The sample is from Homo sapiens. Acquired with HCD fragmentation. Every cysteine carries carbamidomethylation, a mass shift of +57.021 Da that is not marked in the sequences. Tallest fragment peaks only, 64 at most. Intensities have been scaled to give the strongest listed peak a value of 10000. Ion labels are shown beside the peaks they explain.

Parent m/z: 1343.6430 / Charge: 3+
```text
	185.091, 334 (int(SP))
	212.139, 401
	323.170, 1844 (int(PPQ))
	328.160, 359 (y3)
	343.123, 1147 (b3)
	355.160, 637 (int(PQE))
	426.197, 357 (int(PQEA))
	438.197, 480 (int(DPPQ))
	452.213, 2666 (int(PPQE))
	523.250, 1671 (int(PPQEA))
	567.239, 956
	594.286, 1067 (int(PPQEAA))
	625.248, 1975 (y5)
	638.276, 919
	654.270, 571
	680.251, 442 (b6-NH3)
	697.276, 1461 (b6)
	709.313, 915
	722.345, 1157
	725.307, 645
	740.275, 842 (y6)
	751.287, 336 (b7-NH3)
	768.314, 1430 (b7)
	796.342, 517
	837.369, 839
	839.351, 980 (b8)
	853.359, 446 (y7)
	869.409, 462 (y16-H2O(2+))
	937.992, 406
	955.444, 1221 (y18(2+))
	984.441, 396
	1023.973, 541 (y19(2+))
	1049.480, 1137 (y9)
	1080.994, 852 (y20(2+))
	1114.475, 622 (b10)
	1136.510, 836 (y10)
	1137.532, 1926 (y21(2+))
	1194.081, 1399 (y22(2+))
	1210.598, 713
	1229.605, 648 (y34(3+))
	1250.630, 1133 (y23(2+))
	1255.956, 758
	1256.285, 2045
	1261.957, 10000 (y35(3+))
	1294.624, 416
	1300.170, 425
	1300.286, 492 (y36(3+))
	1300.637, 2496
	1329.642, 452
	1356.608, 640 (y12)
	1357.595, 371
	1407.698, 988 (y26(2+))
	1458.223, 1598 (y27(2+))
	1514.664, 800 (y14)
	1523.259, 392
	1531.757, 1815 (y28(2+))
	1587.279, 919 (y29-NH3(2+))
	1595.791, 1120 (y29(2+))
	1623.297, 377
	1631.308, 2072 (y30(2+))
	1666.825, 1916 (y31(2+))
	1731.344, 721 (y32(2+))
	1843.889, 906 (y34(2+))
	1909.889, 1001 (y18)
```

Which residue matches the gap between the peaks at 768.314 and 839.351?
The difference is 71.037, which corresponds to alanine (A), residue mass 71.037.

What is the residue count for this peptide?
37 amino acid residues.

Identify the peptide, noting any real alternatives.
  (+43.01)-SDPPQEAAQFTSQVIILNHPGQISAGYSPVIDCHTAH, very high